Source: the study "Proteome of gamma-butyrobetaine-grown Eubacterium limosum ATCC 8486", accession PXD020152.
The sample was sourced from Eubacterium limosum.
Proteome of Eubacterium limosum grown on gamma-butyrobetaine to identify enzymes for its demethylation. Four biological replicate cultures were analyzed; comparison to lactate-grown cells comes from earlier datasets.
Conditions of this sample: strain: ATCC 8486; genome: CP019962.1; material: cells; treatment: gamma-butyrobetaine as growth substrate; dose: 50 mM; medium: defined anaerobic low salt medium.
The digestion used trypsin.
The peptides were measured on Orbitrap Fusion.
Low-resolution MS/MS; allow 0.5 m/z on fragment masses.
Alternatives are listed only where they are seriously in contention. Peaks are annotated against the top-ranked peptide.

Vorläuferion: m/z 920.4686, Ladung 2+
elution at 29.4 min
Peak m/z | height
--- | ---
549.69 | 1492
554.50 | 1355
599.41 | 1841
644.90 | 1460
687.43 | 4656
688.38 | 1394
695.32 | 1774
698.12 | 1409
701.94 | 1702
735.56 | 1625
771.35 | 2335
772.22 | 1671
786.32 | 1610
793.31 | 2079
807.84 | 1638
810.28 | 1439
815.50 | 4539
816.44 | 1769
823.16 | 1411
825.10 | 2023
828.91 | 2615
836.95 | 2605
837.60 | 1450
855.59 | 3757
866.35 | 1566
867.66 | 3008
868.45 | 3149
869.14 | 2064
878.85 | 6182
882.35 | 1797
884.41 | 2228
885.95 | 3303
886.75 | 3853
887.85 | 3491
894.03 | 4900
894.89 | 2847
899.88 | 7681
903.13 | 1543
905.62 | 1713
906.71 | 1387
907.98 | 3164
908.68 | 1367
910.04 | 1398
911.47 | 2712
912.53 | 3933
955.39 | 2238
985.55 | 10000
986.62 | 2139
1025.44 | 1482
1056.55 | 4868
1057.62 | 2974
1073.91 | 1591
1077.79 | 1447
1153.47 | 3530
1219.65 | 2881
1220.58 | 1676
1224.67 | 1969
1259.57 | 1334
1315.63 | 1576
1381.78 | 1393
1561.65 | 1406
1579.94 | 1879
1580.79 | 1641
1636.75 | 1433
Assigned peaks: 687.43 -> y7+, 815.50 -> y8+, 985.55 -> y10+, 1056.55 -> y11+, 1219.65 -> y12+, 912.53 -> b9+, 1025.44 -> b10+, 1153.47 -> b11+, 1224.67 -> b12+, 1579.94 -> b15+, 1636.75 -> b16+, 884.41 -> a9+, 911.47 -> precursor-H2O++, 688.38 -> y7+ iso1, 816.44 -> y8+ iso1, 986.62 -> y10+ iso1, 1057.62 -> y11+ iso1, 1220.58 -> y12+ iso1, 1580.79 -> b15+ iso1
Leading candidate: LASADYYAGLQAQNLGGK [very high]
Modified residues: none
Intensity explained: 36%
Bond coverage: 9 of 17
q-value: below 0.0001
Stretches of unproven order: L1-Y6, Q13-L15, G17-K18